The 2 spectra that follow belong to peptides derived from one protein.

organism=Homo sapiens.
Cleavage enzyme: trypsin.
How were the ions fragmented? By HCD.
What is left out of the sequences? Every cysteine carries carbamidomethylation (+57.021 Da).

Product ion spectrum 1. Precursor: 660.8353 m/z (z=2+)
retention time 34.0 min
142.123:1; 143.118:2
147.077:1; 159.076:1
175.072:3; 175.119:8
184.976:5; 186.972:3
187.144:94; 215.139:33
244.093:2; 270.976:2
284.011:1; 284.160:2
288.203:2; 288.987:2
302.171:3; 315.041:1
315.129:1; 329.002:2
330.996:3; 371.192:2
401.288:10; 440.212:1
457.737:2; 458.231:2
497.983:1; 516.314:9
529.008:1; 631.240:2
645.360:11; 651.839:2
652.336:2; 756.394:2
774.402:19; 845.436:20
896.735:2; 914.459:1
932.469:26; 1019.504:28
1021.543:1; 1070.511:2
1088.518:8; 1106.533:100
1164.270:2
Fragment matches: y1 (175.119) | y2 (288.203) | y3 (401.288) | y4 (516.314) | y5 (645.360) | y6 (774.402) | y7 (845.436) | y8 (932.469) | y9 (1019.504) | y10 (1106.533) | b2 (215.139) | b3 (302.171) | y6-H2O (756.394) | y8-H2O (914.459) | y8-H2O²⁺ (457.737) | y10-H2O (1088.518) | b3-H2O (284.160) | b4-H2O (371.192) | a2 (187.144) | SS-CO internal (147.077) | SA internal (159.076) | SS internal (175.072)
Shortlist:
* TLSSSAQ[Deamidated]EDIIR [0.99]

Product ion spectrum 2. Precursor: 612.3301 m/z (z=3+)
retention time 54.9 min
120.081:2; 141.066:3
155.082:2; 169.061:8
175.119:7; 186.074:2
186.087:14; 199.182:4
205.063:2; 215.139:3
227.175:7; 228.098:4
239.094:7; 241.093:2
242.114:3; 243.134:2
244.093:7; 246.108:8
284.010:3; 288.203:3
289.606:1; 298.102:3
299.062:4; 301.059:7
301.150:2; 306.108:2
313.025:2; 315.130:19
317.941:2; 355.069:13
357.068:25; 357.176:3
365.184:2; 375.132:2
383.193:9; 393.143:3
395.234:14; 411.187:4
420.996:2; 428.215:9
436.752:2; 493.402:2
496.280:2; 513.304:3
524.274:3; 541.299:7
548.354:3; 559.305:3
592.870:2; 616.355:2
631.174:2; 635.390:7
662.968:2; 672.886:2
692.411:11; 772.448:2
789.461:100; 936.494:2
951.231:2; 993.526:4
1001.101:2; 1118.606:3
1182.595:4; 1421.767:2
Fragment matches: y1 (175.119) | y2 (288.203) | y4 (548.354) | y5 (635.390) | y6 (692.411) | y7 (789.461) | y7²⁺ (395.234) | y8 (936.494) | y9 (993.526) | b2 (186.087) | b3 (315.130) | b4 (428.215) | b5 (541.299) | y7-NH3 (772.448) | b2-NH3 (169.061) | b3-NH3 (298.102) | b4-NH3 (411.187) | b5-NH3 (524.274) | b12-H2O (1182.595) | a5 (513.304) | PG internal (155.082) | LL-CO internal (199.182) | GM[Oxidation] internal (205.063) | EL-CO internal (215.139) | LL internal (227.175) | STG-H2O internal (228.098) | PGS internal (242.114) | EL internal (243.134) | NE internal (244.093) | STG internal (246.108) | NEL internal (357.176) | STGM[Oxidation] internal (393.143) | immonium F (120.081)
Shortlist:
* ANELLLSTGM[Oxidation]PGSFLIR [0.99]

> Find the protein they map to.
SH2 domain-containing protein 4A (SH2D4A, Q9H788).

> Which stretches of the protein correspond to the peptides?
TLSSSAQEDIIR (313-324), ANELLLSTGMPGSFLIR (357-373).

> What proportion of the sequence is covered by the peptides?
29 out of 454 residues (6%).